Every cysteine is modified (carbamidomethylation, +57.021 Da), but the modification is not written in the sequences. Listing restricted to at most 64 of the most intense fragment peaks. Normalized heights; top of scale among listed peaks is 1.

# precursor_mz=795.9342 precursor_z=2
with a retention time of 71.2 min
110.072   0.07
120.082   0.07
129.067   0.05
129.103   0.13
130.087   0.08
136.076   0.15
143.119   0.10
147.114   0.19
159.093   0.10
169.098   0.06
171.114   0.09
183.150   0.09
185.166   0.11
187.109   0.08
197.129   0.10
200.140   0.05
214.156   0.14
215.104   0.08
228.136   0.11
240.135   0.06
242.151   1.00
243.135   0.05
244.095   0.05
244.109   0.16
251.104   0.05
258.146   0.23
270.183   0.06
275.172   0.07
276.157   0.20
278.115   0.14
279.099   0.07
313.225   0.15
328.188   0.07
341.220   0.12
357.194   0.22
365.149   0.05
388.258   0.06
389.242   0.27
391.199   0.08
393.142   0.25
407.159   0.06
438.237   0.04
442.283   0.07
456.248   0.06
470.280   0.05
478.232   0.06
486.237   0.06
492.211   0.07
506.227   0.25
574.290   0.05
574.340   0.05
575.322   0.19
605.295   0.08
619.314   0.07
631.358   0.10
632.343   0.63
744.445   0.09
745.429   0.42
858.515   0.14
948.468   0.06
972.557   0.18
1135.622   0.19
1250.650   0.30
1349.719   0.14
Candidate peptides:
* AGIVDYNIIGWLQ(+0.98)K (99%)
PTMs: deamidation on Q13
Mass error: +5.3 ppm
Intensity explained: 84%
Cleavages seen: 12 of 13
From protein: Myosin-7 (MYH7, P12883)
Position in protein: 583-596
Observed mass: 1589.854 Da
Identified fragments:
b3	242.151
y5	632.343
y6	745.429
y10	1250.650
y3	389.242
internal DYN	393.142
internal DYNI	506.227
y2-H2O	258.146
internal IGW	357.194
y2	276.157
y4	575.322
y9	1135.622
y1	147.114
y8	972.557
internal GW	244.109
a4	313.225
immonium Y	136.076
internal YN	278.115
y11	1349.719
y7	858.515
a3	214.156
y1-H2O	129.103
b4	341.220
internal NI	228.136
immonium W	159.093
internal GI-CO	143.119
internal GI	171.114
internal VD-CO	187.109
internal VD	215.104
internal YNI	391.199
y1-NH3	130.087
b6	619.314
internal IVD	328.188
internal DY	279.099
internal VDYN	492.211
internal GWLQ(+0.98)	486.237
b5	456.248
internal GIV	270.183
internal IIGW	470.280
internal DY-CO	251.104
internal NI-CO	200.140
b2	129.067
internal LQ(+0.98)	243.135
b5-H2O	438.237

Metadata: Sample species: Homo sapiens. Experimental condition: clinical group: histologically normal; time: adult; material: heart; extract: basic reversed-phase peptide fractionation; method: basic reversed-phase fractionation, LTQ Orbitrap Velos; fraction: 17. Frag. method: HCD.